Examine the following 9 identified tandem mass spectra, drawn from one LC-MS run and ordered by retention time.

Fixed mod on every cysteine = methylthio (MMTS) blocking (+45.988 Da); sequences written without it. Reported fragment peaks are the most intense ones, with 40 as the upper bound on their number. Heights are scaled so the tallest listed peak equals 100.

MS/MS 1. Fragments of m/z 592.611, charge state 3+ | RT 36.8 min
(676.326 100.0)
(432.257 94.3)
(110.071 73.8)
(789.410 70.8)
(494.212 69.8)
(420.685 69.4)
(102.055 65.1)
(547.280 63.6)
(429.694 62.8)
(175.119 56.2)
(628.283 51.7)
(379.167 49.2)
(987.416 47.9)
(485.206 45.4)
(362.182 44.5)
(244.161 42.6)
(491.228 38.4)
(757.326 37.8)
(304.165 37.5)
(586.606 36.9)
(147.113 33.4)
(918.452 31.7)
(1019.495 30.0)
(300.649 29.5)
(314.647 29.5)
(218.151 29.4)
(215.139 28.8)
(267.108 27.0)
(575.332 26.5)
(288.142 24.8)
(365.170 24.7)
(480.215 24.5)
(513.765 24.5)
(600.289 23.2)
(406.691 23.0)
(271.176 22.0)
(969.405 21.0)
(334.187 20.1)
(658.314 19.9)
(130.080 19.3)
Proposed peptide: [Gln->pyro-Glu]-QLHEHETELEDERK [near certain]
Interpreted peaks:
(676.326 100.0) (y5)
(432.257 94.3) (y3)
(110.071 73.8) (H immonium)
(789.410 70.8) (y6)
(494.212 69.8) (b8²⁺)
(420.685 69.4) (b7-H2O²⁺)
(102.055 65.1) (E immonium)
(547.280 63.6) (y4)
(429.694 62.8) (b7²⁺)
(175.119 56.2) (?)
(628.283 51.7) (b5)
(379.167 49.2) (b6²⁺)
(987.416 47.9) (b8)
(485.206 45.4) (b8-H2O²⁺)
(362.182 44.5) (b3)
(244.161 42.6) (?)
(491.228 38.4) (b4)
(757.326 37.8) (b6)
(304.165 37.5) (?)
(586.606 36.9) (precursor-H2O³⁺)
(147.113 33.4) (y1)
(918.452 31.7) (y7)
(1019.495 30.0) (y8)
(300.649 29.5) (?)
(314.647 29.5) (b5²⁺)
(218.151 29.4) (?)
(215.139 28.8) (?)
(267.108 27.0) (HE internal)
(575.332 26.5) (?)
(288.142 24.8) (?)
(365.170 24.7) (?)
(480.215 24.5) (?)
(513.765 24.5) (?)
(600.289 23.2) (a5)
(406.691 23.0) (?)
(271.176 22.0) (?)
(969.405 21.0) (b8-H2O)
(334.187 20.1) (a3)
(658.314 19.9) (y5-H2O)
(130.080 19.3) (?)

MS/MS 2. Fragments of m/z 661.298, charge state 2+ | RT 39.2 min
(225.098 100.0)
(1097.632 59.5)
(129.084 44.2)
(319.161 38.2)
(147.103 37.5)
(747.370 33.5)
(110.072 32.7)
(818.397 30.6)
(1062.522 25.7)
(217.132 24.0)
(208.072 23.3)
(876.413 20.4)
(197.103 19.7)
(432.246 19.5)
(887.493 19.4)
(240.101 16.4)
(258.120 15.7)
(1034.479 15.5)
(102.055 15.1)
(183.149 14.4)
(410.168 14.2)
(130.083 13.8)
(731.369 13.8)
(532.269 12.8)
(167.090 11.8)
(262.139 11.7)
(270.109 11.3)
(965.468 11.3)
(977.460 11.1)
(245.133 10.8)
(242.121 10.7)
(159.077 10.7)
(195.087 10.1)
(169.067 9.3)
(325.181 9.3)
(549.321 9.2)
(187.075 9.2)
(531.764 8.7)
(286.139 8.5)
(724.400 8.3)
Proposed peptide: EGTGTESPMIGDK [near certain]
Interpreted peaks:
(225.098 100.0) (?)
(1097.632 59.5) (?)
(129.084 44.2) (?)
(319.161 38.2) (y3)
(147.103 37.5) (?)
(747.370 33.5) (y7)
(110.072 32.7) (?)
(818.397 30.6) (?)
(1062.522 25.7) (?)
(217.132 24.0) (?)
(208.072 23.3) (?)
(876.413 20.4) (y8)
(197.103 19.7) (?)
(432.246 19.5) (y4)
(887.493 19.4) (?)
(240.101 16.4) (?)
(258.120 15.7) (?)
(1034.479 15.5) (y10)
(102.055 15.1) (a1)
(183.149 14.4) (?)
(410.168 14.2) (?)
(130.083 13.8) (?)
(731.369 13.8) (?)
(532.269 12.8) (?)
(167.090 11.8) (?)
(262.139 11.7) (y2)
(270.109 11.3) (b3-H2O)
(965.468 11.3) (?)
(977.460 11.1) (y9)
(245.133 10.8) (?)
(242.121 10.7) (?)
(159.077 10.7) (a2)
(195.087 10.1) (?)
(169.067 9.3) (?)
(325.181 9.3) (?)
(549.321 9.2) (?)
(187.075 9.2) (?)
(531.764 8.7) (?)
(286.139 8.5) (IGD internal)
(724.400 8.3) (?)

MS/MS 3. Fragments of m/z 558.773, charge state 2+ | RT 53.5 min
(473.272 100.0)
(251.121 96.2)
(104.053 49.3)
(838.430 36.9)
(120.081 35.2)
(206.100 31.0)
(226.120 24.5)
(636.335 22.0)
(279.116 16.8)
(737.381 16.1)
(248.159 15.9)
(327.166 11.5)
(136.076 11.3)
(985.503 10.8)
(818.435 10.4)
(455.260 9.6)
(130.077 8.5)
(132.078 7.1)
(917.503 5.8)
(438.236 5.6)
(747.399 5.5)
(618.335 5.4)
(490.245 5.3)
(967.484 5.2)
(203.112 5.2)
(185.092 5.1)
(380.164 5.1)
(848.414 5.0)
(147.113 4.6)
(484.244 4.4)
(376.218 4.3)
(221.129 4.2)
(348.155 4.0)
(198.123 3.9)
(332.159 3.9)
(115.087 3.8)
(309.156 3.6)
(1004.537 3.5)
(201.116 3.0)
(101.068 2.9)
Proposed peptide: MFTTYPQTK [near certain]
Interpreted peaks:
(473.272 100.0) (y4)
(251.121 96.2) (a2)
(104.053 49.3) (M immonium)
(838.430 36.9) (y7)
(120.081 35.2) (F immonium)
(206.100 31.0) (?)
(226.120 24.5) (PQ internal)
(636.335 22.0) (y5)
(279.116 16.8) (b2)
(737.381 16.1) (y6)
(248.159 15.9) (y2)
(327.166 11.5) (PQT internal)
(136.076 11.3) (Y immonium)
(985.503 10.8) (y8)
(818.435 10.4) (?)
(455.260 9.6) (y4-H2O)
(130.077 8.5) (?)
(132.078 7.1) (?)
(917.503 5.8) (?)
(438.236 5.6) (?)
(747.399 5.5) (?)
(618.335 5.4) (?)
(490.245 5.3) (?)
(967.484 5.2) (y8-H2O)
(203.112 5.2) (?)
(185.092 5.1) (?)
(380.164 5.1) (b3)
(848.414 5.0) (?)
(147.113 4.6) (y1)
(484.244 4.4) (y8-H2O²⁺)
(376.218 4.3) (y3)
(221.129 4.2) (?)
(348.155 4.0) (?)
(198.123 3.9) (PQ-CO internal)
(332.159 3.9) (?)
(115.087 3.8) (?)
(309.156 3.6) (PQT-H2O internal)
(1004.537 3.5) (?)
(201.116 3.0) (?)
(101.068 2.9) (?)

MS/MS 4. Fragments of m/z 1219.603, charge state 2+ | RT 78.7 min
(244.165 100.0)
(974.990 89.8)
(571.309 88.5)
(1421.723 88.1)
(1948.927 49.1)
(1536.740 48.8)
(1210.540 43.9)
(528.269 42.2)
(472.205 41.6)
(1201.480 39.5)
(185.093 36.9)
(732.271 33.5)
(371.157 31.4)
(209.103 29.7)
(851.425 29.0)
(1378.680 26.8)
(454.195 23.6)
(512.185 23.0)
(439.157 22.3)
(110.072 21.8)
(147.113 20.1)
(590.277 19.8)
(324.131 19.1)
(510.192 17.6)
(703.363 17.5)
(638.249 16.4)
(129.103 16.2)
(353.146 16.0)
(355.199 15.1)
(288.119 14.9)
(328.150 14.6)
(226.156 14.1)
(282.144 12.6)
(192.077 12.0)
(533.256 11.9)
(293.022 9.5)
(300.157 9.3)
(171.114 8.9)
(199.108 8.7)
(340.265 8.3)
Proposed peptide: ADTTTPTTIDPIHESSSLPTEPK [very likely]
Interpreted peaks:
(244.165 100.0) (y2)
(974.990 89.8) (y18²⁺)
(571.309 88.5) (y5)
(1421.723 88.1) (y13)
(1948.927 49.1) (?)
(1536.740 48.8) (y14)
(1210.540 43.9) (?)
(528.269 42.2) (PTTID internal)
(472.205 41.6) (b5-H2O)
(1201.480 39.5) (?)
(185.093 36.9) (?)
(732.271 33.5) (?)
(371.157 31.4) (b4-H2O)
(209.103 29.7) (?)
(851.425 29.0) (?)
(1378.680 26.8) (?)
(454.195 23.6) (?)
(512.185 23.0) (?)
(439.157 22.3) (?)
(110.072 21.8) (H immonium)
(147.113 20.1) (y1)
(590.277 19.8) (?)
(324.131 19.1) (?)
(510.192 17.6) (?)
(703.363 17.5) (?)
(638.249 16.4) (?)
(129.103 16.2) (y1-H2O)
(353.146 16.0) (?)
(355.199 15.1) (y3-H2O)
(288.119 14.9) (b3)
(328.150 14.6) (PTE internal)
(226.156 14.1) (y2-H2O)
(282.144 12.6) (TTP-H2O internal)
(192.077 12.0) (?)
(533.256 11.9) (?)
(293.022 9.5) (?)
(300.157 9.3) (TTP internal)
(171.114 8.9) (TP-CO internal)
(199.108 8.7) (TP internal)
(340.265 8.3) (?)

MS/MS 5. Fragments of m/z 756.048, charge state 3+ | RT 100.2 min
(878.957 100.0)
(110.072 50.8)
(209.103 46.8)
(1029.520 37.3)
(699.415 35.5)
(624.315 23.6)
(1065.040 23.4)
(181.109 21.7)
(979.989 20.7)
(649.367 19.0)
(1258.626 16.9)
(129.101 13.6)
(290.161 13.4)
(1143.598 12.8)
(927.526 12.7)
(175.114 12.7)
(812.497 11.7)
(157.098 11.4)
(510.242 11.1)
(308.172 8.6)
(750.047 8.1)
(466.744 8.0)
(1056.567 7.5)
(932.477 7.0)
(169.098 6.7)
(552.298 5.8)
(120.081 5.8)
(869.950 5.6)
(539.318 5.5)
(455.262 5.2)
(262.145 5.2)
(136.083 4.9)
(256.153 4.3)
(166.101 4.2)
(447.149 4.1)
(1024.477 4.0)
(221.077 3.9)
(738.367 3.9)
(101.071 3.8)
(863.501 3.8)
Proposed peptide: HAVSDPAILDSLDLTEEERR [very likely]
Interpreted peaks:
(878.957 100.0) (y15²⁺)
(110.072 50.8) (H immonium)
(209.103 46.8) (b2)
(1029.520 37.3) (y18²⁺)
(699.415 35.5) (?)
(624.315 23.6) (y10²⁺)
(1065.040 23.4) (y19²⁺)
(181.109 21.7) (a2)
(979.989 20.7) (y17²⁺)
(649.367 19.0) (?)
(1258.626 16.9) (?)
(129.101 13.6) (?)
(290.161 13.4) (b3-H2O)
(1143.598 12.8) (?)
(927.526 12.7) (?)
(175.114 12.7) (?)
(812.497 11.7) (?)
(157.098 11.4) (?)
(510.242 11.1) (?)
(308.172 8.6) (b3)
(750.047 8.1) (precursor-H2O³⁺)
(466.744 8.0) (y7²⁺)
(1056.567 7.5) (?)
(932.477 7.0) (y7)
(169.098 6.7) (PA internal)
(552.298 5.8) (?)
(120.081 5.8) (?)
(869.950 5.6) (y15-H2O²⁺)
(539.318 5.5) (?)
(455.262 5.2) (?)
(262.145 5.2) (?)
(136.083 4.9) (?)
(256.153 4.3) (?)
(166.101 4.2) (?)
(447.149 4.1) (?)
(1024.477 4.0) (?)
(221.077 3.9) (?)
(738.367 3.9) (y12²⁺)
(101.071 3.8) (?)
(863.501 3.8) (?)

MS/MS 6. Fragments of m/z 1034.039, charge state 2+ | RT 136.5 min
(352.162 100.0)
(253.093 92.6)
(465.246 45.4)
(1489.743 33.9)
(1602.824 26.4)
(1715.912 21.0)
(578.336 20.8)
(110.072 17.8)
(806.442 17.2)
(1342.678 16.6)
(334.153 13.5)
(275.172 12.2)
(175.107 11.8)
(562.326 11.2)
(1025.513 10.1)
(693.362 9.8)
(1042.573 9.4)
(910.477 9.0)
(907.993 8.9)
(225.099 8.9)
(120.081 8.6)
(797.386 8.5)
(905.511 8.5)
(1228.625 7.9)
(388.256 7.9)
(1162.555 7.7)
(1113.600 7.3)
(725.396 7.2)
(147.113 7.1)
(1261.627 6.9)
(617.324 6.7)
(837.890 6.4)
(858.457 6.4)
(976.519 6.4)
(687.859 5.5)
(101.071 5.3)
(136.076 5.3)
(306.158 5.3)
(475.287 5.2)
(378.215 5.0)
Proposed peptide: DHVLLFNDAHVLMSSLGAK [near certain]
Interpreted peaks:
(352.162 100.0) (b3)
(253.093 92.6) (b2)
(465.246 45.4) (b4)
(1489.743 33.9) (y14)
(1602.824 26.4) (y15)
(1715.912 21.0) (y16)
(578.336 20.8) (b5)
(110.072 17.8) (H immonium)
(806.442 17.2) (y8)
(1342.678 16.6) (y13)
(334.153 13.5) (b3-H2O)
(275.172 12.2) (y3)
(175.107 11.8) (?)
(562.326 11.2) (y6)
(1025.513 10.1) (b9)
(693.362 9.8) (y7)
(1042.573 9.4) (y10)
(910.477 9.0) (?)
(907.993 8.9) (y17²⁺)
(225.099 8.9) (a2)
(120.081 8.6) (F immonium)
(797.386 8.5) (?)
(905.511 8.5) (y9)
(1228.625 7.9) (y12)
(388.256 7.9) (y4)
(1162.555 7.7) (b10)
(1113.600 7.3) (y11)
(725.396 7.2) (b6)
(147.113 7.1) (y1)
(1261.627 6.9) (b11)
(617.324 6.7) (?)
(837.890 6.4) (?)
(858.457 6.4) (y16²⁺)
(976.519 6.4) (y18²⁺)
(687.859 5.5) (b12²⁺)
(101.071 5.3) (?)
(136.076 5.3) (?)
(306.158 5.3) (?)
(475.287 5.2) (y5)
(378.215 5.0) (?)

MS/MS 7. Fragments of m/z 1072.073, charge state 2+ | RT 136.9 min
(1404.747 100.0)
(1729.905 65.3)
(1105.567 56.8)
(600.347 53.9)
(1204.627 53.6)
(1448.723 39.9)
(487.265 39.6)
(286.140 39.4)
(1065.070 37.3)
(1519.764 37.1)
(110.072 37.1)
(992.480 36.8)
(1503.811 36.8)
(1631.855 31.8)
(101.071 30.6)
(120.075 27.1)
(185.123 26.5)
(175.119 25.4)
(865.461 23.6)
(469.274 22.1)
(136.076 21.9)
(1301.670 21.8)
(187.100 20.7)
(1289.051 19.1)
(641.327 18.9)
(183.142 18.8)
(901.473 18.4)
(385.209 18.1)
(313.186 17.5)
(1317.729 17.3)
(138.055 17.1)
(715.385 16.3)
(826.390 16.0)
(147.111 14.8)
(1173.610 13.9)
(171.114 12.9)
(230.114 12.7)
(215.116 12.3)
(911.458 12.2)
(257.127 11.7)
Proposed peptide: IAQTPIAFQELDITDGAALR [very likely]
Interpreted peaks:
(1404.747 100.0) (?)
(1729.905 65.3) (y16)
(1105.567 56.8) (?)
(600.347 53.9) (?)
(1204.627 53.6) (?)
(1448.723 39.9) (y13)
(487.265 39.6) (?)
(286.140 39.4) (?)
(1065.070 37.3) (?)
(1519.764 37.1) (y14)
(110.072 37.1) (?)
(992.480 36.8) (?)
(1503.811 36.8) (?)
(1631.855 31.8) (?)
(101.071 30.6) (Q immonium)
(120.075 27.1) (?)
(185.123 26.5) (?)
(175.119 25.4) (y1)
(865.461 23.6) (y16²⁺)
(469.274 22.1) (?)
(136.076 21.9) (?)
(1301.670 21.8) (y12)
(187.100 20.7) (?)
(1289.051 19.1) (?)
(641.327 18.9) (?)
(183.142 18.8) (?)
(901.473 18.4) (?)
(385.209 18.1) (?)
(313.186 17.5) (b3)
(1317.729 17.3) (?)
(138.055 17.1) (?)
(715.385 16.3) (?)
(826.390 16.0) (?)
(147.111 14.8) (?)
(1173.610 13.9) (y11)
(171.114 12.9) (?)
(230.114 12.7) (?)
(215.116 12.3) (?)
(911.458 12.2) (?)
(257.127 11.7) (?)

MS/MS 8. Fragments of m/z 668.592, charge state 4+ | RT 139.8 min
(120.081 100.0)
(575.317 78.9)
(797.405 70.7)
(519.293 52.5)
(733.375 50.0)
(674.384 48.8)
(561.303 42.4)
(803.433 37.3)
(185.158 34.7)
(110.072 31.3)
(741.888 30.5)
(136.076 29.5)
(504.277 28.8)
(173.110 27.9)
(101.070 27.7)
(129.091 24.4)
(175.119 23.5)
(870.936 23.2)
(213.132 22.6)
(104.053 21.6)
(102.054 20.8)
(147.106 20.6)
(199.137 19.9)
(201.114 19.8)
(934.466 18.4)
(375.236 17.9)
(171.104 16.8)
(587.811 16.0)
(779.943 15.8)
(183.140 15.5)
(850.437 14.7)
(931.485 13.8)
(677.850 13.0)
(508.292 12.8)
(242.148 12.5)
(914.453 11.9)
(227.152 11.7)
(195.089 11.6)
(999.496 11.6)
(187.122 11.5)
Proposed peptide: LGSHLSTLLDHYQQFQEVAESLR [near certain]
Interpreted peaks:
(120.081 100.0) (F immonium)
(575.317 78.9) (y5)
(797.405 70.7) (b14²⁺)
(519.293 52.5) (b10²⁺)
(733.375 50.0) (b13²⁺)
(674.384 48.8) (y6)
(561.303 42.4) (?)
(803.433 37.3) (y7)
(185.158 34.7) (?)
(110.072 31.3) (H immonium)
(741.888 30.5) (?)
(136.076 29.5) (Y immonium)
(504.277 28.8) (y4)
(173.110 27.9) (?)
(101.070 27.7) (Q immonium)
(129.091 24.4) (?)
(175.119 23.5) (y1)
(870.936 23.2) (b15²⁺)
(213.132 22.6) (?)
(104.053 21.6) (?)
(102.054 20.8) (E immonium)
(147.106 20.6) (?)
(199.137 19.9) (?)
(201.114 19.8) (?)
(934.466 18.4) (?)
(375.236 17.9) (y3)
(171.104 16.8) (?)
(587.811 16.0) (b11²⁺)
(779.943 15.8) (?)
(183.140 15.5) (?)
(850.437 14.7) (?)
(931.485 13.8) (y8)
(677.850 13.0) (?)
(508.292 12.8) (b5)
(242.148 12.5) (?)
(914.453 11.9) (y8-NH3)
(227.152 11.7) (?)
(195.089 11.6) (?)
(999.496 11.6) (b17²⁺)
(187.122 11.5) (?)

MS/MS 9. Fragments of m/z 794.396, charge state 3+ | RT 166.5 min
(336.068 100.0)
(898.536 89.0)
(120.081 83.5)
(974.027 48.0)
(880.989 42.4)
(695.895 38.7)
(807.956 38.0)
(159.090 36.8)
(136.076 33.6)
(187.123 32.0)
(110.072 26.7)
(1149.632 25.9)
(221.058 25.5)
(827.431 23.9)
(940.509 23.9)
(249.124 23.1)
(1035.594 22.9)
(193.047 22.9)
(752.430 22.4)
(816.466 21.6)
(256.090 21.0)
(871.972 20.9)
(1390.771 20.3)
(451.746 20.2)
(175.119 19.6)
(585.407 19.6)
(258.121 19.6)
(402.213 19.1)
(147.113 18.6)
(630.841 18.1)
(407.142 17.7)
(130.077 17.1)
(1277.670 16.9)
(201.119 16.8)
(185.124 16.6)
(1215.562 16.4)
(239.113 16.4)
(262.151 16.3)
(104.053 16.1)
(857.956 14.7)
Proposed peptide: ACDVWEQILQNHPTDLLALR [near certain]
Interpreted peaks:
(336.068 100.0) (b3)
(898.536 89.0) (y8)
(120.081 83.5) (?)
(974.027 48.0) (y16²⁺)
(880.989 42.4) (y15²⁺)
(695.895 38.7) (y12²⁺)
(807.956 38.0) (y14-NH3²⁺)
(159.090 36.8) (W immonium)
(136.076 33.6) (?)
(187.123 32.0) (?)
(110.072 26.7) (H immonium)
(1149.632 25.9) (y10)
(221.058 25.5) (?)
(827.431 23.9) (?)
(940.509 23.9) (?)
(249.124 23.1) (?)
(1035.594 22.9) (y9)
(193.047 22.9) (a2)
(752.430 22.4) (y13²⁺)
(816.466 21.6) (y14²⁺)
(256.090 21.0) (?)
(871.972 20.9) (?)
(1390.771 20.3) (y12)
(451.746 20.2) (?)
(175.119 19.6) (y1)
(585.407 19.6) (y5)
(258.121 19.6) (?)
(402.213 19.1) (?)
(147.113 18.6) (?)
(630.841 18.1) (y11-NH3²⁺)
(407.142 17.7) (?)
(130.077 17.1) (?)
(1277.670 16.9) (?)
(201.119 16.8) (?)
(185.124 16.6) (?)
(1215.562 16.4) (?)
(239.113 16.4) (?)
(262.151 16.3) (?)
(104.053 16.1) (?)
(857.956 14.7) (?)

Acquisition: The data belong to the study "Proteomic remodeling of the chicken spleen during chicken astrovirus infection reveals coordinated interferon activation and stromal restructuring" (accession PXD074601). Source organism: Gallus gallus. Sample details: strain: specific-pathogen-free White Leghorn; material: spleen; time: 4 days post-infection. Cleaved with trypsin. The mass spectrometer used for acquisition was Q Exactive.